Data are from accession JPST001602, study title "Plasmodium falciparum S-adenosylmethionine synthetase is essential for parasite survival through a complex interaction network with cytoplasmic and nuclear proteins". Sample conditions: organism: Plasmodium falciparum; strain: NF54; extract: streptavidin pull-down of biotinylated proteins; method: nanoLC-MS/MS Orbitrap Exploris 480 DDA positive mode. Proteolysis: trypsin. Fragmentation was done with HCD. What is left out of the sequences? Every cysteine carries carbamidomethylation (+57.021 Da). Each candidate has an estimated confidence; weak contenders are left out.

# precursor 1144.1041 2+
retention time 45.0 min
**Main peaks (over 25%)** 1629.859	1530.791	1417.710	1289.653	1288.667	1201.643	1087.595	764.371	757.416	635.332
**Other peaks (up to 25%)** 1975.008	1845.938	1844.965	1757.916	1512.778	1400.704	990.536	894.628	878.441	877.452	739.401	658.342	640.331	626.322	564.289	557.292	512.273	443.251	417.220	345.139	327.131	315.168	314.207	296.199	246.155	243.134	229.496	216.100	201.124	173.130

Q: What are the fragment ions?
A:
| m/z | ion |
|---|---|
| 246.155 | y2+ +AR |
| 417.220 | y4+ +GN |
| 564.289 | y5+ +F |
| 635.332 | y6+ +A |
| 764.371 | y7+ +E |
| 877.452 | y8+ +L |
| 990.536 | y9+ +L |
| 1087.595 | y10+ +P |
| 1201.643 | y11+ +N |
| 1288.667 | y12+ +S |
| 1417.710 | y13+ +E |
| 1530.791 | y14+ +L |
| 1629.859 | y15+ +V |
| 1757.916 | y16+ +Q |
| 1844.965 | y17+ +S |
| 201.124 | b2+ +SL |
| 314.207 | b3+ +I |
| 443.251 | b4+ +E |
| 658.342 | b6+ +SQ |
| 757.416 | b7+ +V |
| 1512.778 | y14-H2O+ |
| 296.199 | b3-H2O+ |
| 512.273 | b5-H2O+ |
| 640.331 | b6-H2O+ |
| 739.401 | b7-H2O+ |
| 173.130 | a2+ |
| 216.100 | internal-SQ |
| 243.134 | internal-IE |
| 315.168 | internal-SQV |
| 327.131 | internal-ESQ-H2O |
| 345.139 | internal-ESQ |

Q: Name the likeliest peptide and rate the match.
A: {"SLIESQVLESNPLLEAFGNAR": "confident, 99%"}

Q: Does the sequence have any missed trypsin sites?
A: No site was missed.